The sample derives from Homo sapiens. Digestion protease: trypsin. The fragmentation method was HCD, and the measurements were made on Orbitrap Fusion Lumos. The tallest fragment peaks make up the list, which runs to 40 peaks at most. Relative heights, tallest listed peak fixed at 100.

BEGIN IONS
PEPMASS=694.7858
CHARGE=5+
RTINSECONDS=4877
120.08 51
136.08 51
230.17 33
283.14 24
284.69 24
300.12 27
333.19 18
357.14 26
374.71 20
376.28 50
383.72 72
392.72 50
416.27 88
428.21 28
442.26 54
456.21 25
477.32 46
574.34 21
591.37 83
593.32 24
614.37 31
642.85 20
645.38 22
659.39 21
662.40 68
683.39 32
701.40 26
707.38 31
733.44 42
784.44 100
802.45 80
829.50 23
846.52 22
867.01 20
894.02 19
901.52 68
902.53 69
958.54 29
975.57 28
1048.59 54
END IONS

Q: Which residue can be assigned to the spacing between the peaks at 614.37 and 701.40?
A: Difference 87.03, in line with serine (S) (residue mass 87.03).

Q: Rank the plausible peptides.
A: [TMT6plex]-SVPTSTVFYPSDGVATEK[TMT6plex]AVELAANTK[TMT6plex], probability 99%

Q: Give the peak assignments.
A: {"784.44": "b6-H2O", "416.27": "b2", "591.37": "y3", "802.45": "b6", "902.53": "y13(2+)", "662.40": "y4", "901.52": "b7", "1048.59": "b8", "136.08": "Y immonium", "120.08": "F immonium", "376.28": "y1", "477.32": "y2", "733.44": "y5", "230.17": "whole tag", "683.39": "b5-H2O", "614.37": "b4", "958.54": "y7-NH3", "975.57": "y7", "300.12": "PSD internal", "357.14": "PSDG internal", "701.40": "b5", "456.21": "PSDGV internal", "829.50": "y6-NH3", "846.52": "y6", "645.38": "y4-NH3", "659.39": "ATEK[TMT6plex] internal", "574.34": "y3-NH3", "867.01": "y12(2+)", "894.02": "y13-NH3(2+)"}

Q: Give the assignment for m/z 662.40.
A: The peak at m/z 662.40 comes from y4, that is, the last 4 residues (ANTK), charge 1+.